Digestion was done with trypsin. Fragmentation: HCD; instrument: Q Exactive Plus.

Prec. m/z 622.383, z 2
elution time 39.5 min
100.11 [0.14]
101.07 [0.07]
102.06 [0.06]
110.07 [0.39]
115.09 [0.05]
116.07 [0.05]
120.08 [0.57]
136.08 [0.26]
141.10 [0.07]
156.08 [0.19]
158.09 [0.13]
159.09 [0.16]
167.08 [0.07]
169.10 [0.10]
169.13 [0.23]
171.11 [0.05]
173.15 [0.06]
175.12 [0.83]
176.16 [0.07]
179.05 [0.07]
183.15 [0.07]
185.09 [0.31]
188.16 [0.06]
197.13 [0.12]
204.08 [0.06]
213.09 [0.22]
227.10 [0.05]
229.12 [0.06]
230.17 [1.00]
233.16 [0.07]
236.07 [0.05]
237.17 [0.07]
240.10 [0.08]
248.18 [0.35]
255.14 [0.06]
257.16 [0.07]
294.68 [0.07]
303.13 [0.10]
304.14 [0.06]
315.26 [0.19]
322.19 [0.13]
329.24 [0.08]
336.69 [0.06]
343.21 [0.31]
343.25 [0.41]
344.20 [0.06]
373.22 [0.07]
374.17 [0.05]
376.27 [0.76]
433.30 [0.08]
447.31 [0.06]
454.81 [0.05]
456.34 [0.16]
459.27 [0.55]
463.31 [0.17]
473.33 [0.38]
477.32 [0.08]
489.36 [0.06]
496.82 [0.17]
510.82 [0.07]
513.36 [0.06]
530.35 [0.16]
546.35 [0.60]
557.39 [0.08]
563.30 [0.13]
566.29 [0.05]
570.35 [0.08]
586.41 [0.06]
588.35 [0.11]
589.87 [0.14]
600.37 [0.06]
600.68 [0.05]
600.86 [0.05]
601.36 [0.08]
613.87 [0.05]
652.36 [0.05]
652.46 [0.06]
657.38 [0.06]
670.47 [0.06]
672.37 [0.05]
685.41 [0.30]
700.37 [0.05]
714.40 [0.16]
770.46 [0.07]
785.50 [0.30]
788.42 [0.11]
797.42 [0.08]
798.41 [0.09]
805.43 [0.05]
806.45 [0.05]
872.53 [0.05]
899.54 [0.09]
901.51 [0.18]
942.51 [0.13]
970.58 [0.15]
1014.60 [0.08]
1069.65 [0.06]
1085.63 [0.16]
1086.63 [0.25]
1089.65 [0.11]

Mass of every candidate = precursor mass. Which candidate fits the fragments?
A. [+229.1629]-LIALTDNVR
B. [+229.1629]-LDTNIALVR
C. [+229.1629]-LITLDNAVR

The answer is C.

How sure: confident
Peak assignments: 158.09 = y1-NH3; 175.12 = y1; 230.17 = cleaved tag; 257.16 = y2-NH3; 315.26 = a1; 343.25 = b1; 456.34 = b2; 459.27 = y4; 557.39 = b3; 613.87 = prec-NH3²⁺; 652.46 = b4-H2O; 670.47 = b4; 785.50 = b5; 788.42 = y7; 899.54 = b6; 901.51 = y8; 970.58 = b7; 1069.65 = b8